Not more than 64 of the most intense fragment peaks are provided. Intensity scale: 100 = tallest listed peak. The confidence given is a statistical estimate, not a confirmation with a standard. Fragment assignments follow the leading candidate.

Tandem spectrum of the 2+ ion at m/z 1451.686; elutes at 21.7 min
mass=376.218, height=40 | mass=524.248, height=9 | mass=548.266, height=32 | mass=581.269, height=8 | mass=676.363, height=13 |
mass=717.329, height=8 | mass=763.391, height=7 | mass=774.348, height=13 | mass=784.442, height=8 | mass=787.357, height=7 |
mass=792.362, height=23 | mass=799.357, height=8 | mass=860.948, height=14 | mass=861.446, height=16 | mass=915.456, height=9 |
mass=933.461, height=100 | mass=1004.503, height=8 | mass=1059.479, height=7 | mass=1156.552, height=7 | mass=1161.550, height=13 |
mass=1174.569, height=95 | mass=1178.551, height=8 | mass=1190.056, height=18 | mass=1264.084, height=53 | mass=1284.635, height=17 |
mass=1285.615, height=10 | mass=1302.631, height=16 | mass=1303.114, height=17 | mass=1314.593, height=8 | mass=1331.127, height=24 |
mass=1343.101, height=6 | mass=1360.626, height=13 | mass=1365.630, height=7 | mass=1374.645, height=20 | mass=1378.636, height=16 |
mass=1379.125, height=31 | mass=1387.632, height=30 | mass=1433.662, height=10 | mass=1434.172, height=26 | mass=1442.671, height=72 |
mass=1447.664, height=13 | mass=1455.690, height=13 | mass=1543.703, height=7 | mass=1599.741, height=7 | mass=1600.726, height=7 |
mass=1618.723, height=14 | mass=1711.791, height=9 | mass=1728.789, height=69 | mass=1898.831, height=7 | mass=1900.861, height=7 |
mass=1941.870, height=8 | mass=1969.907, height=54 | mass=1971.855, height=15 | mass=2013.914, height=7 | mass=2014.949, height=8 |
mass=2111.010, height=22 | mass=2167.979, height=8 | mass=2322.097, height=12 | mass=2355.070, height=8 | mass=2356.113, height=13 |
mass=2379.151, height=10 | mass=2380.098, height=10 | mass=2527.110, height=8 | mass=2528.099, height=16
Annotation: 376.218 (y4), 548.266 (y6 +GD), 676.363 (y7 +K), 763.391 (y8 +S), 933.461 (y10 +P[Oxidation]G), 1004.503 (y11 +A), 1174.569 (y13 +P[Oxidation]G), 1360.626 (y15 +GE), 1447.664 (y16 +S), 1618.723 (y18 +GN), 2013.914 (y22), 2111.010 (y23 +P), 2167.979 (y24 +G), 2322.097 (y26 +PG), 1161.550 (y26²⁺), 2379.151 (y27 +G), 1190.056 (y27²⁺), 1302.631 (y29²⁺ +PQ), 1331.127 (y30²⁺ +G), 1374.645 (y31²⁺ +S), 524.248 (b6), 581.269 (b7 +G), 792.362 (b10 +PGG), 1059.479 (b13 +PP[Oxidation]G), 1156.552 (b14 +P), 1284.635 (b15 +K), 1455.690 (b17 +GN), 1599.741 (b19 +SG), 1728.789 (b20 +E), 1898.831 (b22 +P[Oxidation]G), 1969.907 (b23 +A), 2355.070 (b27), 2527.110 (b29 +GD), 1264.084 (b29²⁺), 1314.593 (b30²⁺ +T), 1343.101 (b31²⁺ +G), 1378.636 (b32²⁺ +A), 915.456 (y10-H2O), 1285.615 (y14-H2O), 1543.703 (y17-H2O), 1600.726 (y18-H2O), 1365.630 (y31-H2O²⁺), 717.329 (b9-H2O), 774.348 (b10-H2O), 1711.791 (b20-NH3), 1442.671 (precursor-H2O²⁺), 2528.099 (b29 iso1)
Putative peptide: GPSGPQGPGGPP[Oxidation]GPKGNSGEP[Oxidation]GAP[Oxidation]GSKGDTGAK
Posterior probability: 70%
Alternatives: none of these - 30%

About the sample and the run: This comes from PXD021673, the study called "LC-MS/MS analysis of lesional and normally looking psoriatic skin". The biological material was derived from Homo sapiens. Recorded for this sample: material: healthy skin; clinical group: healthy volunteer. enzyme=trypsin. Fragmentation was carried out by HCD, with Q Exactive as the instrument.